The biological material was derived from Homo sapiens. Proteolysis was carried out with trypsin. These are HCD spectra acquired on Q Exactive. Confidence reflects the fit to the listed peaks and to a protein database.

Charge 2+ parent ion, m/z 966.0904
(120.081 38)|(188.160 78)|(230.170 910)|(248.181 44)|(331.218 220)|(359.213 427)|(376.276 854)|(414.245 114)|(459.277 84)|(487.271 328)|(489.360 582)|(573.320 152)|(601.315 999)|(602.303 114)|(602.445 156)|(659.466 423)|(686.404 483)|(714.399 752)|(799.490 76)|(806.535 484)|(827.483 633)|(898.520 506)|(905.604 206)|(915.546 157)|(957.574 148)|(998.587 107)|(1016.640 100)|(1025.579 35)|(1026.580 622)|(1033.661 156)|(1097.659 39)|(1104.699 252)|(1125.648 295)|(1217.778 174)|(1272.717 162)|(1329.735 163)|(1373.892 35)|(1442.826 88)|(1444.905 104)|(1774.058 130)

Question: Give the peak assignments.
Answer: 376.276 -> y1 +K[TMT6plex] | 489.360 -> y2 +L | 602.445 -> y3 +I | 659.466 -> y4 +G | 806.535 -> y5 +F | 905.604 -> y6 +V | 1033.661 -> y7 +Q | 1104.699 -> y8 +A | 1217.778 -> y9 +L | 1444.905 -> y11 +NI | 359.213 -> b1 +[TMT6plex]-E | 487.271 -> b2 +Q | 601.315 -> b3 +N | 714.399 -> b4 +I | 827.483 -> b5 +L | 898.520 -> b6 +A | 1026.580 -> b7 +Q | 1125.648 -> b8 +V | 1272.717 -> b9 +F | 1329.735 -> b10 +G | 1442.826 -> b11 +I | 1016.640 -> y7-NH3 | 331.218 -> a1 | 459.277 -> a2 | 573.320 -> a3 | 686.404 -> a4 | 799.490 -> a5 | 998.587 -> a7 | 1097.659 -> a8 | 957.574 -> p-NH3^2+ | 120.081 -> immonium F | 230.170 -> tag ion

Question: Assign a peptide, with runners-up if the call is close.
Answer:
* [TMT6plex]-EQNILAQVFGILK[TMT6plex]	0.99

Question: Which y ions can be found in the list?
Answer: y1, y2, y3, y4, y5, y6, y7, y8, y9 and y11.